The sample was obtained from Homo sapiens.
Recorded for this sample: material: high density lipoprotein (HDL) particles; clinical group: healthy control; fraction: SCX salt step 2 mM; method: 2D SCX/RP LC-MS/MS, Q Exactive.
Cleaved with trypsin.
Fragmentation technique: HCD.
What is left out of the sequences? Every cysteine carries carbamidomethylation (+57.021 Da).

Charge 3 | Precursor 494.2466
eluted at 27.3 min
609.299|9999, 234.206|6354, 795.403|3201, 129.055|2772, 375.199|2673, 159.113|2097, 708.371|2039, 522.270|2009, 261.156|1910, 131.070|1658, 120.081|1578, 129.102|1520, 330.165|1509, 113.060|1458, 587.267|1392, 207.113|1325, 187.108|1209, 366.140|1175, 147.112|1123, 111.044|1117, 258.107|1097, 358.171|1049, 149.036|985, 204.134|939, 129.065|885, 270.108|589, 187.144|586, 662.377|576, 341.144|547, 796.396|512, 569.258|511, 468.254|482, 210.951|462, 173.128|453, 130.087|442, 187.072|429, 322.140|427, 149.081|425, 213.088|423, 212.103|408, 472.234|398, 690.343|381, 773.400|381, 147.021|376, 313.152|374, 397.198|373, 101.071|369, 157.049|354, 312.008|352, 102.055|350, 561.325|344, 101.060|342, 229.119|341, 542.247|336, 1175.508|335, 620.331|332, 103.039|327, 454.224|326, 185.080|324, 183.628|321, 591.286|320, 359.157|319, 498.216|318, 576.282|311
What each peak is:
| m/z | ion |
|---|---|
| 609.299 | y6 |
| 795.403 | y8 |
| 375.199 | y4 |
| 708.371 | y7 |
| 522.270 | y5 |
| 261.156 | y3 |
| 120.081 | imm F |
| 129.102 | y1-H2O |
| 330.165 | TLD internal |
| 587.267 | b6 |
| 187.108 | y2-NH3 |
| 147.112 | y1 |
| 258.107 | b3 |
| 358.171 | y4-NH3 |
| 204.134 | y2 |
| 129.065 | b2 |
| 341.144 | b4-H2O |
| 569.258 | b6-H2O |
| 130.087 | y1-NH3 |
| 187.072 | GE internal |
| 472.234 | b5 |
| 690.343 | y7-H2O |
| 101.071 | a2 |
| 102.055 | imm E |
| 229.119 | LD internal |
| 454.224 | b5-H2O |
| 591.286 | y6-H2O |
| 359.157 | b4 |
Peptide call: AGETLDVSVSFNGGK (prob. 0.99)
Mods: none
Theoretical neutral mass: 1479.7205 Da
Precursor error: -1.7 ppm
Neutral mass: 1479.718 Da
Order not shown by the fragments: A1-G2